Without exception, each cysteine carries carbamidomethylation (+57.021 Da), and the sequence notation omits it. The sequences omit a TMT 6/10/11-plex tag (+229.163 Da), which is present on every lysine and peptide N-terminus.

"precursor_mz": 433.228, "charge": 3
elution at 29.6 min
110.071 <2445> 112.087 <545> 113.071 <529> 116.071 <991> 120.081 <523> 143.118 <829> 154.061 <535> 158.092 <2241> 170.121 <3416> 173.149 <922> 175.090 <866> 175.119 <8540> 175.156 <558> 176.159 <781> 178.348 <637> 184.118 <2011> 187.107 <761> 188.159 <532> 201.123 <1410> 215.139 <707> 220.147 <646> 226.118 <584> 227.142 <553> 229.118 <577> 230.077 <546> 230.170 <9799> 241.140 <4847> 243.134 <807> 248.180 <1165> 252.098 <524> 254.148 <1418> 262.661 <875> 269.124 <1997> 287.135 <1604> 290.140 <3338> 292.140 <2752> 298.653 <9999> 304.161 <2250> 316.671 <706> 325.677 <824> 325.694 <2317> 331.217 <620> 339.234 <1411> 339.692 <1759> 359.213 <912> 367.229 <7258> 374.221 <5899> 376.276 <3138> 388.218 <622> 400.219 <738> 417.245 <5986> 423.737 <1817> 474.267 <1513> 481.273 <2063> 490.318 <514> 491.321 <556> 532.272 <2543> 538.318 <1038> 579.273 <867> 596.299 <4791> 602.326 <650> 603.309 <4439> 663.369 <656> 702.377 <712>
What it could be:
1. HNDVADLER (confidence 99%)
Intensity explained: 64%
Bonds covered: 8 of 8
Protein's organism: Mus musculus
Observed mass: 1296.662 Da
Marked peaks:
110.071 <2445>[immonium H] 112.087 <545>[immonium R-NH3] 113.071 <529>[?] 116.071 <991>[?] 120.081 <523>[?] 143.118 <829>[?] 154.061 <535>[?] 158.092 <2241>[y1-NH3] 170.121 <3416>[?] 173.149 <922>[?] 175.090 <866>[?] 175.119 <8540>[y1] 175.156 <558>[?] 176.159 <781>[?] 178.348 <637>[?] 184.118 <2011>[b1++] 187.107 <761>[?] 188.159 <532>[?] 201.123 <1410>[internal DL-CO] 215.139 <707>[internal LE-CO] 220.147 <646>[?] 226.118 <584>[?] 227.142 <553>[?] 229.118 <577>[internal DL] 230.077 <546>[internal ND] 230.170 <9799>[tag ion] 241.140 <4847>[b2++] 243.134 <807>[internal LE] 248.180 <1165>[?] 252.098 <524>[?] 254.148 <1418>[?] 262.661 <875>[?] 269.124 <1997>[?] 287.135 <1604>[y2-NH3] 290.140 <3338>[b3-NH3++] 292.140 <2752>[?] 298.653 <9999>[b3++] 304.161 <2250>[y2] 316.671 <706>[?] 325.677 <824>[?] 325.694 <2317>[?] 331.217 <620>[?] 339.234 <1411>[a1] 339.692 <1759>[?] 359.213 <912>[?] 367.229 <7258>[b1] 374.221 <5899>[?] 376.276 <3138>[?] 388.218 <622>[?] 400.219 <738>[y3-NH3] 417.245 <5986>[y3] 423.737 <1817>[?] 474.267 <1513>[?] 481.273 <2063>[b2] 490.318 <514>[?] 491.321 <556>[?] 532.272 <2543>[y4] 538.318 <1038>[?] 579.273 <867>[b3-NH3] 596.299 <4791>[b3] 602.326 <650>[?] 603.309 <4439>[y5] 663.369 <656>[?] 702.377 <712>[y6]

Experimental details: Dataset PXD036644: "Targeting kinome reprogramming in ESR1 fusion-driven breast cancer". Species listed for the study: Homo sapiens and Mus musculus. Experimental condition: material: patient-derived xenograft tumor; clinical group: ER-positive breast cancer; fraction: 04. For digestion, trypsin was used. Fragmentation was carried out by HCD, with LTQ Orbitrap as the instrument.